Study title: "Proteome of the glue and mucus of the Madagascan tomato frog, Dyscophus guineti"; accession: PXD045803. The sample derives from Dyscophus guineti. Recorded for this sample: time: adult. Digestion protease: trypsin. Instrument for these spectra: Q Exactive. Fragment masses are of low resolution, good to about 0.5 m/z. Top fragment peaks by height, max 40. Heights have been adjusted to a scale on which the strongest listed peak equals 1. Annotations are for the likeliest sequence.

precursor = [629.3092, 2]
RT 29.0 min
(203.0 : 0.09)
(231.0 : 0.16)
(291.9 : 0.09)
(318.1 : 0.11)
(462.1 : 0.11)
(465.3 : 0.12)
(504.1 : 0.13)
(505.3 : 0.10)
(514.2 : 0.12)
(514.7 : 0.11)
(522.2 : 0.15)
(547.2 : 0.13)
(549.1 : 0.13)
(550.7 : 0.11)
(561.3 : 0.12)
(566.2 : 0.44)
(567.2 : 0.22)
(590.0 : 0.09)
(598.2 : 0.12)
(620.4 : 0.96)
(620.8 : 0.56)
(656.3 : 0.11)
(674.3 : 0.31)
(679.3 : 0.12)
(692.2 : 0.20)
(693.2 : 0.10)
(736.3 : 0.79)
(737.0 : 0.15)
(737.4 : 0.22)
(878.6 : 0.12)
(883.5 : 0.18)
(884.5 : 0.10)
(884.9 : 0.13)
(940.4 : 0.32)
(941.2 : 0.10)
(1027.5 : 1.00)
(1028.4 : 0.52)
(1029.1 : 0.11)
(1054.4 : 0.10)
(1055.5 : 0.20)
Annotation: 1027.5: y10, 620.4: precursor-H2O^2+, 736.3: y7, 1028.4: y10 iso1, 566.2: y5, 940.4: y9 or b9, 674.3: b7-H2O, 692.2: b7, 883.5: y8, 231.0: b2, 522.2: b5, 504.1: b5-H2O, 549.1: y5-NH3, 679.3: y6, 561.3: b6-H2O, 514.2: y10^2+, 318.1: y3 or b3, 884.5: y8 iso1, 693.2: b7 iso1, 1054.4: b10, 203.0: a2
First choice: TESGFGITFNGK
Estimated confidence: secure
Molecular formula: C56H84N14O19 | Theoretical neutral mass: 1256.6037 Da | Error: +0.1 ppm | Backbone bonds with an ion: 6 of 11 | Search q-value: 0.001 | Protein match: PRIT domain-containing protein (A0AAU7BBB6) | Protein positions: 2971-2982 | Measured neutral mass: 1256.604 Da | Order not shown by the fragments: T1-E2, S3-G4, T8-N10, G11-K12